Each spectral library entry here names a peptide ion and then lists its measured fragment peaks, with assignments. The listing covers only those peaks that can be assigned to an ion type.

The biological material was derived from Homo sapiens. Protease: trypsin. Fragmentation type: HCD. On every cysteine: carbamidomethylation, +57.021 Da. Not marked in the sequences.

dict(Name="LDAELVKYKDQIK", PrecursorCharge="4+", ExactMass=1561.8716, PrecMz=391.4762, peaks=[(129.103, 59, "y(1)-H2O"), (130.087, 13, "y(1)-NH3"), (147.113, 23, "y(1)"), (159.077, 100, "internal DA-CO"), (173.092, 21, "internal AE-CO"), (187.072, 53, "internal DA"), (201.088, 17, "internal AE"), (201.124, 15, "a(2)"), (215.140, 14, "internal EL-CO"), (228.171, 9, "internal VK"), (229.119, 11, "b(2)"), (243.134, 15, "internal EL"), (316.114, 20, "internal DAE"), (370.244, 8, "y(3)-H2O"), (388.256, 13, "y(3)"), (445.592, 8, "y(11)+++"), (445.930, 12, "y(11)+++ M+1"), (453.260, 9, "y(7)-NH3++"), (461.772, 43, "y(7)++"), (483.938, 16, "y(12)+++"), (503.284, 23, "y(4)"), (511.307, 46, "y(8)++"), (567.849, 73, "y(9)++"), (623.364, 38, "y(10)-H2O++"), (631.380, 17, "y(5)"), (632.371, 87, "y(10)++"), (667.885, 12, "y(11)++"), (794.441, 53, "y(6)"), (922.536, 27, "y(7)")])
P(correct): 0.99

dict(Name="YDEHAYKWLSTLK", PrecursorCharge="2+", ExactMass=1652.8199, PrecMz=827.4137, peaks=[(110.071, 56, "imm(H)"), (129.102, 72, "y(1)-H2O"), (130.086, 61, "y(1)-NH3"), (136.075, 50, "imm(Y)"), (147.112, 70, "y(1)"), (209.103, 36, "internal HA"), (249.097, 63, "internal EH-H2O"), (260.195, 42, "y(2)"), (267.107, 75, "internal EH"), (320.133, 26, "internal EHA-H2O"), (338.143, 37, "internal EHA"), (361.243, 27, "y(3)"), (448.275, 69, "y(4)"), (517.201, 41, "a(4)"), (545.197, 47, "b(4)"), (561.357, 34, "y(5)"), (588.234, 36, "a(5)"), (616.232, 100, "b(5)"), (623.847, 45, "y(10)++"), (679.363, 36, "y(11)-H2O++"), (688.369, 33, "y(11)++"), (747.438, 62, "y(6)"), (779.290, 47, "b(6)"), (875.531, 45, "y(7)"), (1038.596, 84, "y(8)"), (1109.629, 88, "y(9)")])
P(correct): 0.99